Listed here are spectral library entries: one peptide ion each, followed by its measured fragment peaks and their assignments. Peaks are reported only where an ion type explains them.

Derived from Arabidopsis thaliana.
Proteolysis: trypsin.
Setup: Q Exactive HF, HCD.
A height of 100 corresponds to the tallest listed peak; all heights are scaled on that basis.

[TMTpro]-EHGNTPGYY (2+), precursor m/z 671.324
• 136.076 — 100 [imm Y]
• 371.694 — 85 [b_4²⁺]
• 155.082 — 85 [int(PG)]
• 413.212 — 74 [b_5-H2O²⁺]
• 742.380 — 66 [b_4]
• 434.257 — 64 [b_1]
• 318.145 — 43 [int(PGY)]
• 422.217 — 42 [b_5²⁺]
• 571.316 — 40 [b_2]
• 499.217 — 34 [y_4]
• 345.145 — 33 [y_2]
• 628.338 — 24 [b_3]
• 815.433 — 23 [a_5]
• 843.428 — 20 [b_5]
• 110.072 — 20 [imm H]
• 825.418 — 20 [b_5-H2O]
• 182.081 — 18 [y_1]
• 543.322 — 16 [a_2]
• 714.385 — 16 [a_4]
• 499.255 — 15 [b_7²⁺]
• 193.097 — 15 [int(GY-CO)]
• 221.092 — 13 [int(GY)]
• 305.214 — 11 [cleaved tag]
• 490.743 — 10 [b_7-NH3²⁺]
• 406.262 — 10 [a_1]
• 490.250 — 8 [b_7-H2O²⁺]
• 362.689 — 8 [b_4-H2O²⁺]
• 256.129 — 7 [int(TPG)]
• 238.119 — 6 [int(TPG-H2O)]
• 199.108 — 5 [int(TP)]
• 402.166 — 5 [y_3]
• 470.744 — 5 [b_6²⁺]
Estimated confidence: 99%

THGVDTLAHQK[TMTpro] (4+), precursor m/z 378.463
• 110.072 — 100 [imm H]
• 209.103 — 49 [int(AH)]
• 239.114 — 48 [b_2]
• 451.320 — 46 [y_1]
• 579.379 — 39 [y_2]
• 296.135 — 35 [b_3]
• 195.088 — 26 [int(HG)]
• 358.723 — 25 [y_3²⁺]
• 305.214 — 24 [cleaved tag]
• 181.109 — 18 [int(AH-CO)]
• 562.352 — 17 [y_2-NH3]
• 395.204 — 13 [b_4]
• 510.231 — 13 [b_5]
• 167.093 — 12 [int(HG-CO)]
• 394.241 — 12 [y_4²⁺]
• 367.209 — 9 [a_4]
• 278.125 — 8 [b_3-H2O]
• 266.125 — 7 [int(HQ)]
• 221.104 — 7 [b_2-H2O]
• 337.162 — 7 [int(AHQ)]
• 561.367 — 6 [y_2-H2O]
• 322.187 — 6 [int(LAH)]
• 409.183 — 6 [int(HGVD)]
• 211.119 — 6 [a_2]
• 593.268 — 5 [b_6-H2O]
• 611.278 — 5 [b_6]
• 101.072 — 4 [imm Q]
• 450.783 — 4 [y_5²⁺]
• 294.156 — 3 [int(HGV)]
• 492.221 — 3 [b_5-H2O]
Estimated confidence: 99%

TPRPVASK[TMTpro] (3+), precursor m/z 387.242
• 451.320 — 100 [y_1]
• 305.214 — 72 [cleaved tag]
• 538.353 — 52 [y_2]
• 355.209 — 41 [b_3]
• 523.336 — 40 [a_5]
• 551.330 — 37 [b_5]
• 594.373 — 18 [a_6]
• 112.087 — 16 [imm R-NH3]
• 622.367 — 15 [b_6]
• 450.282 — 14 [int(PRPV)]
• 226.635 — 13 [b_4²⁺]
• 609.391 — 12 [y_3]
• 337.199 — 11 [b_3-H2O]
• 529.836 — 11 [y_7²⁺]
• 171.113 — 10 [a_2]
• 178.108 — 9 [b_3²⁺]
• 521.320 — 9 [int(PRPVA)]
• 452.262 — 7 [b_4]
Estimated confidence: 99%